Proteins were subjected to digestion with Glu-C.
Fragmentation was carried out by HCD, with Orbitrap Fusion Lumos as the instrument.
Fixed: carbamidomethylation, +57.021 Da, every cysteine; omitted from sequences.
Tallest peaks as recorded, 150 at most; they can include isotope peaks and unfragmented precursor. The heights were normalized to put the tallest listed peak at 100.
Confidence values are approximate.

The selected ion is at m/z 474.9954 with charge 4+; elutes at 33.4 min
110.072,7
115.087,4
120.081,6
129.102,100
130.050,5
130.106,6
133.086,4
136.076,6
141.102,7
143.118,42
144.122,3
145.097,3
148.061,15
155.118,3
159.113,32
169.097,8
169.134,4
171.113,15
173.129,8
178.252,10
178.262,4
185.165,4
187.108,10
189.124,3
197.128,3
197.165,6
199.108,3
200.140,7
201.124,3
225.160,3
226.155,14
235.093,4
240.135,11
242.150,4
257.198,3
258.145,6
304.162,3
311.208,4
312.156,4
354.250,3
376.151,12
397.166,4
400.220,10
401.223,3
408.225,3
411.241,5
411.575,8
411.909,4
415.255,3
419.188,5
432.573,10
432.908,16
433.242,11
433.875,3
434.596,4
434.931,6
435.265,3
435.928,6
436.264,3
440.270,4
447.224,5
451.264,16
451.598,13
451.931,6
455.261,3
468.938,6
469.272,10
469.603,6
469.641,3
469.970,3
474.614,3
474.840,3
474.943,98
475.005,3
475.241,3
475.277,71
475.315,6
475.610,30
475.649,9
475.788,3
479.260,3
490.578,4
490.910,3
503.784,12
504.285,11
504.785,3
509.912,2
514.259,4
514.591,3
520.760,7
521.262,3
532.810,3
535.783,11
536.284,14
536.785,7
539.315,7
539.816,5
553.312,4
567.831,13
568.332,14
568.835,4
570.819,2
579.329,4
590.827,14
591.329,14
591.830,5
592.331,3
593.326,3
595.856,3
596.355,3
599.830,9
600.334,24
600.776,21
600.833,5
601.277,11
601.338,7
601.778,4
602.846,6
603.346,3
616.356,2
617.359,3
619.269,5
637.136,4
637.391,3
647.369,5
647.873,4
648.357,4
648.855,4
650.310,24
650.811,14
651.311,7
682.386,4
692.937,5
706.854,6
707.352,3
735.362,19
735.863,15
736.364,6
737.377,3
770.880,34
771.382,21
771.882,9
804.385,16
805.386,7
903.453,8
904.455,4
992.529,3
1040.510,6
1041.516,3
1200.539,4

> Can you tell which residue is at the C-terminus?
E = glutamate.

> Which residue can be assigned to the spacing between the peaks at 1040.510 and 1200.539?
Observed 160.029, residue mass 160.031, matched to cysteine (C) with carbamidomethylation.

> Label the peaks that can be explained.
148.061 = y1 +E, 304.162 = y2 +R, 419.188 = y3 +D, 619.269 = y5 +AE, 804.385 = y7 +GK, 903.453 = y8 +V, 1040.510 = y9 +H, 520.760 = y9++, 1200.539 = y10 +C, 600.776 = y10++, 650.310 = y11++ +V, 433.875 = y11+++, 706.854 = y12++ +I, 735.362 = y13++ +G, 490.578 = y13+++, 770.880 = y14++ +A, 514.259 = y14+++, 171.113 = b2 +GL, 258.145 = b3 +S, 130.050 = y1-H2O, 240.135 = b3-H2O, 143.118 = a2, 242.150 = internal AGI, 397.166 = internal VCH, 110.072 = imm H, 144.122 = a2 M+1, 490.910 = y13+++ M+1, 514.591 = y14+++ M+1, 521.262 = y9++ M+1, 601.277 = y10++ M+1, 601.778 = y10++ M+2, 650.811 = y11++ M+1, 651.311 = y11++ M+2, 707.352 = y12++ M+1, 735.863 = y13++ M+1, 736.364 = y13++ M+2, 771.382 = y14++ M+1, 771.882 = y14++ M+2, 805.386 = y7 M+1, 904.455 = y8 M+1, 1041.516 = y9 M+1

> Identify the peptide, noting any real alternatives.
GLSVAGIVCHVGKAEDRE 99%

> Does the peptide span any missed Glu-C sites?
Yes: after E15 (1 in all).

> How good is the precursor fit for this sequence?
The expected m/z is 474.9954, making the error +0.1 ppm.